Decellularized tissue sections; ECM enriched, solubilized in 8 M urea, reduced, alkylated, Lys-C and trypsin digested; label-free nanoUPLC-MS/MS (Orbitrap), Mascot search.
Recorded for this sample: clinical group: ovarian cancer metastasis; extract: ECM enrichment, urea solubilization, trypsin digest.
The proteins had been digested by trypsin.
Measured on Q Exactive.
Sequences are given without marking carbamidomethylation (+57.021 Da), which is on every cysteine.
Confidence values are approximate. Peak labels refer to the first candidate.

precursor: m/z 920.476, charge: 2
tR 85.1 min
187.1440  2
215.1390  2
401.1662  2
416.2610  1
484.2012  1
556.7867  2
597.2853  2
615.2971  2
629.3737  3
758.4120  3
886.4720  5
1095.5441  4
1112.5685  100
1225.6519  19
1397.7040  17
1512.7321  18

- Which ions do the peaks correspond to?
  y3 (416.26) | y5 (629.37) | y6 (758.41) | y7 (886.47) | y9 (1112.57) | y9^2 (556.79) | y10 (1225.65) | y12 (1397.70) | y13 (1512.73) | b2 (215.14) | b6 (615.30) | y9-NH3 (1095.54) | b6-H2O (597.29) | a2 (187.14) | int. LDGD (401.17) | int. PEQE (484.20)

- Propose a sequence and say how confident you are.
  1. TLLDGDLPEQENVLQR [99%]

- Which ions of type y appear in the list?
  y3, y5, y6, y7, y9, y10, y12 and y13.